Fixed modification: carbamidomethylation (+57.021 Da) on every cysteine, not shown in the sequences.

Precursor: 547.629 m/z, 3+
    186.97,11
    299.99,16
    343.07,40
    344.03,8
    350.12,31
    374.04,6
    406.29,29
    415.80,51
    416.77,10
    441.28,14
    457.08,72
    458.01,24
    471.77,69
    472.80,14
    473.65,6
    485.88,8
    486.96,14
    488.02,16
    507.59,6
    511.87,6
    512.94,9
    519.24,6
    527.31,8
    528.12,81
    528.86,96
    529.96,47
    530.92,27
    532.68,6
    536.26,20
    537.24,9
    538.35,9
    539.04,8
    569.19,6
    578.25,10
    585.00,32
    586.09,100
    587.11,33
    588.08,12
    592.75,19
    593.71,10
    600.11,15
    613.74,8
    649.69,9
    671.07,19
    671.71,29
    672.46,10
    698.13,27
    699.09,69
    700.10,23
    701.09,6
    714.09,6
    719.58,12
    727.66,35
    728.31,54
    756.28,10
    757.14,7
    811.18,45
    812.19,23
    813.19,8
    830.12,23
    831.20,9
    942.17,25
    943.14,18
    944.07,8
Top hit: DAVEAVLLMIENPAR
Certainty: moderate
Other candidates: DAIDAVLLMIENPAR [very low]
Different peptides fit this precursor.
Precursor neutral mass: 1639.865 Da
Assigned peaks (top candidate):
186.97,b2
343.07,y3
350.12,y6^2+ or b7^2+
415.80,y7^2+
457.08,y4
471.77,b9^2+ or y8^2+
485.88,b5
519.24,b10-H2O^2+
528.12,b10^2+
528.86,y9^2+
578.25,y10^2+
585.00,b6
586.09,y5
587.11,y5 iso1
592.75,b11^2+
613.74,y11^2+
649.69,b12^2+
698.13,b7 or b13^2+
699.09,y6
700.10,y6 iso1
728.31,y13^2+
811.18,b8
812.19,b8 iso1
830.12,y7
831.20,y7 iso1
942.17,b9
943.14,b9 iso1

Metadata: Protein cleavage by trypsin. Fragment ions were generated by CID. Expect fragment mass errors of up to 0.5 m/z.